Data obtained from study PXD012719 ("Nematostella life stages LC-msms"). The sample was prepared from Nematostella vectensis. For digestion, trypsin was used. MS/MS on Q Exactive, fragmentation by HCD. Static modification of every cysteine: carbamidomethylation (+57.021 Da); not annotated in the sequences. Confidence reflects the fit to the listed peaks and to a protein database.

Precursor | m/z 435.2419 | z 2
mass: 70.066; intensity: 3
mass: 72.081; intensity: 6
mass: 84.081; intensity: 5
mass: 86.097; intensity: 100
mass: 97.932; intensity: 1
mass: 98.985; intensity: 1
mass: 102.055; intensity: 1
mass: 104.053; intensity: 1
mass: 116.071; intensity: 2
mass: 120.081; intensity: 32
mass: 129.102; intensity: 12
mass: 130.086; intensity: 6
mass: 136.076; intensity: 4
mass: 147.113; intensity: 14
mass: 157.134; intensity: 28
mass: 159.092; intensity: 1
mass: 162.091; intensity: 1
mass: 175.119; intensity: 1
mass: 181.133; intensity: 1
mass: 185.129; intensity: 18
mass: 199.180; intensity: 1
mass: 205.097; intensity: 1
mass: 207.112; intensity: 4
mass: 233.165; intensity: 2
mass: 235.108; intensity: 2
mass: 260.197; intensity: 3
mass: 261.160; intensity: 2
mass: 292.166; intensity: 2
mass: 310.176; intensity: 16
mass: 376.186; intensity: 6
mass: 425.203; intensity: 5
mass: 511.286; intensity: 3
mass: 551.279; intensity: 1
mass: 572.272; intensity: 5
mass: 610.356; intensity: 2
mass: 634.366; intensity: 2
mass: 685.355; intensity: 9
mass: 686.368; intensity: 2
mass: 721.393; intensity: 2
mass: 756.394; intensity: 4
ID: LALFDYK
Conf.: 0.99
Alternatives: none found
Formula: C43H64N8O11; Precursor error: -0.2 ppm; Matched intensity: 86%; Species: Nematostella vectensis; Precursor neutral mass: 868.469 Da; Residues whose order the peaks leave open: none
Peak assignments:
mass: 70.066; intensity: 3; ion: n/a
mass: 72.081; intensity: 6; ion: n/a
mass: 84.081; intensity: 5; ion: imm. K-NH3
mass: 86.097; intensity: 100; ion: imm. L/I
mass: 97.932; intensity: 1; ion: n/a
mass: 98.985; intensity: 1; ion: n/a
mass: 102.055; intensity: 1; ion: n/a
mass: 104.053; intensity: 1; ion: n/a
mass: 116.071; intensity: 2; ion: n/a
mass: 120.081; intensity: 32; ion: imm. F
mass: 129.102; intensity: 12; ion: y1-H2O
mass: 130.086; intensity: 6; ion: y1-NH3
mass: 136.076; intensity: 4; ion: imm. Y
mass: 147.113; intensity: 14; ion: y1
mass: 157.134; intensity: 28; ion: a2
mass: 159.092; intensity: 1; ion: n/a
mass: 162.091; intensity: 1; ion: n/a
mass: 175.119; intensity: 1; ion: n/a
mass: 181.133; intensity: 1; ion: n/a
mass: 185.129; intensity: 18; ion: b2
mass: 199.180; intensity: 1; ion: n/a
mass: 205.097; intensity: 1; ion: n/a
mass: 207.112; intensity: 4; ion: n/a
mass: 233.165; intensity: 2; ion: int LF-CO
mass: 235.108; intensity: 2; ion: n/a
mass: 260.197; intensity: 3; ion: n/a
mass: 261.160; intensity: 2; ion: int LF
mass: 292.166; intensity: 2; ion: y2-H2O
mass: 310.176; intensity: 16; ion: y2
mass: 376.186; intensity: 6; ion: int LFD
mass: 425.203; intensity: 5; ion: y3
mass: 511.286; intensity: 3; ion: n/a
mass: 551.279; intensity: 1; ion: n/a
mass: 572.272; intensity: 5; ion: y4
mass: 610.356; intensity: 2; ion: n/a
mass: 634.366; intensity: 2; ion: n/a
mass: 685.355; intensity: 9; ion: y5
mass: 686.368; intensity: 2; ion: n/a
mass: 721.393; intensity: 2; ion: n/a
mass: 756.394; intensity: 4; ion: y6